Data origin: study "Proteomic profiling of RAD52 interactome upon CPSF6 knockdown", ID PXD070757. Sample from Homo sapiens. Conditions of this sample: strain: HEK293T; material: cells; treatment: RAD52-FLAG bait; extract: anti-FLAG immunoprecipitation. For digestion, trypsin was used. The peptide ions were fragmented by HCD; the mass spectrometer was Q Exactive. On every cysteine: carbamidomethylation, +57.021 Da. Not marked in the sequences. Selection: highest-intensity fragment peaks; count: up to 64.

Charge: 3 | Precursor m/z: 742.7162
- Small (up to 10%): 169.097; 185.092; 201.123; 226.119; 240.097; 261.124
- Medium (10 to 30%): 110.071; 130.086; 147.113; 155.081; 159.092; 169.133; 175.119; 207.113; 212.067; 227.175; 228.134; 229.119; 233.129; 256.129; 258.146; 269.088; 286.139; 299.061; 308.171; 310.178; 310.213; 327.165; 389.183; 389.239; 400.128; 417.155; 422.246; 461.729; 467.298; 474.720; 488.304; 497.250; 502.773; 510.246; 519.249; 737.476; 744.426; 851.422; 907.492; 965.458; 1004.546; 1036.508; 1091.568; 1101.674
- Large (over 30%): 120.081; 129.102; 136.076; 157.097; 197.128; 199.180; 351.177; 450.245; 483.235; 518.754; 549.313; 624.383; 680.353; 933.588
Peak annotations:
b5 549.313
b4 450.245
a1 129.102
b3 351.177
b6 680.353
imm. Y 136.076
b10^2 518.754
b9^2 483.235
b1 157.097
int(PY-CO) 233.129
imm. H 110.071
y1 147.113
b8 851.422
y1-NH3 130.086
y8 1004.546
y9 1091.568
y3 389.239
y2-H2O 258.146
b10-NH3^2 510.246
int(QV) 228.134
int(PYQ) 389.183
y8^2 502.773
y4 488.304
y6 744.426
b9 965.458
int(MGNN) 417.155
y7 907.492
b9-NH3^2 474.720
b10 1036.508
int(SP) 185.092
int(PY) 261.124
Interpretation: [Carbamyl]-LGHVVMGNNAVSPYQQVIEK 90%
Modifications: carbamylation on the N-terminus | Chemical formula: C97H156N28O30S | Calculated monoisotopic mass: 2225.1263 Da | Mass error: +0.2 ppm | Explained intensity: 51% | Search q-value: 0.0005 | Source protein: Eukaryotic translation initiation factor 3 subunit E (EIF3E, P60228) | Position in protein: 388-407 | Organism: Homo sapiens